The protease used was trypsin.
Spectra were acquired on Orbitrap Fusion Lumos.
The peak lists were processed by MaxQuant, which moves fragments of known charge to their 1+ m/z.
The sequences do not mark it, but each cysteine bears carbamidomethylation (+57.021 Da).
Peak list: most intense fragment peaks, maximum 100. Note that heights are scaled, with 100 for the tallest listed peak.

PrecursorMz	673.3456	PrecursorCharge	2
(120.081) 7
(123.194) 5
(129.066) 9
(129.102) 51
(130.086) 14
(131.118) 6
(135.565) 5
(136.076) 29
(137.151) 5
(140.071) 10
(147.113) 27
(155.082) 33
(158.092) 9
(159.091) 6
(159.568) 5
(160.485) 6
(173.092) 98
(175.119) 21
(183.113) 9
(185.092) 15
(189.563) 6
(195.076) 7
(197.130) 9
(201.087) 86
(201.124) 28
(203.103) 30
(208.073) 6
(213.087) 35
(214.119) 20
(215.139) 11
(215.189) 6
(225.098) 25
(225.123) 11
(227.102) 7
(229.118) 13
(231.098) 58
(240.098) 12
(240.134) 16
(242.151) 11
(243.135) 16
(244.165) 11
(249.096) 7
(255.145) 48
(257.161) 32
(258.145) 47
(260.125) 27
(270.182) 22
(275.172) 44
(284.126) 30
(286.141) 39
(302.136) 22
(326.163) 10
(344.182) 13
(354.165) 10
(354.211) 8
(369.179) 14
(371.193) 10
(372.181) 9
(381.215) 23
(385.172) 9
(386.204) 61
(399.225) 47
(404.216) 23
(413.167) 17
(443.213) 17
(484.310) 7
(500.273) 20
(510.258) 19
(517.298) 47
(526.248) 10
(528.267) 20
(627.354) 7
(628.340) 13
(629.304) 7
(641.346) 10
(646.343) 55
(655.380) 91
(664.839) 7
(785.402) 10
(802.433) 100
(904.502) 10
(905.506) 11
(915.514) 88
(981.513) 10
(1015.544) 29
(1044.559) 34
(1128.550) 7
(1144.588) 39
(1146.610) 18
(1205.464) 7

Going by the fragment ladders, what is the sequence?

Neutral precursor mass: 1344.677 Da, from m/z 673.3456 at charge 2+.

Beginning at water plus a proton (19.018), read the y ions from the C-terminus:
y1 147.113: +128.095 = K
y2 275.172: +128.059 = Q
y3 404.216: +129.044 = E
y4 517.298: +113.082 = L/I
y5 646.343: +129.045 = E
y(n) 802.433: +156.090 = a gap that may be R, or G + V (this step gives no order)
y(n) 915.514: +113.081 = L/I
y(n) 1044.559: +129.045 = E
Last y ion to MH+: 301.12 = a gap that may be D + W (this step gives no order)

b ions in order from the N-terminus, measured from a proton (1.007):
b2 201.087: +200.080 = a gap that may be A + E (this step gives no order)
b3 302.136: +101.049 = T

Reading, N- to C-terminus: [200.080]TEL[156.090]ELEQK (unresolved stretches are given as masses). Leu and Ile weigh the same, so both are written L.

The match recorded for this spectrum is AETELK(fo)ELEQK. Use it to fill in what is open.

AE accounts for the 200.080 gap (calc. 200.080).
K(fo) accounts for the 156.090 gap (calc. 156.090).
Its calculated mass is 1344.677 Da, and the precursor gives 1344.677.

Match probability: 90%
Fragment assignments: y6 = 802.433; a2 = 173.092; y7 = 915.514; b2 = 201.087; y3-18 = 386.204; int ET = 231.098; y5 = 646.343; y1-18 = 129.102; y4 = 517.298; int ELK(fo) = 399.225; y2-17 = 258.145; y2 = 275.172; int K(fo)E = 286.141; int ET-18 = 213.087; y8 = 1044.559; y2-18 = 257.161; int ET-28 = 203.103; b3-18 = 284.126; y1 = 147.113; int ELK(fo)-18 = 381.215; y3 = 404.216; int LK(fo) = 270.182; b3 = 302.136; int ELK(fo)E = 528.267; y4-17 = 500.273; b4-18 = 413.167; int EL = 243.135; y1-17 = 130.086; int TEL = 344.182; int EL-28 = 215.139; int EL-18 = 225.123; int LEQ = 371.193; b5-18 = 526.248; y6-17 = 785.402; precursor-17^2 = 664.839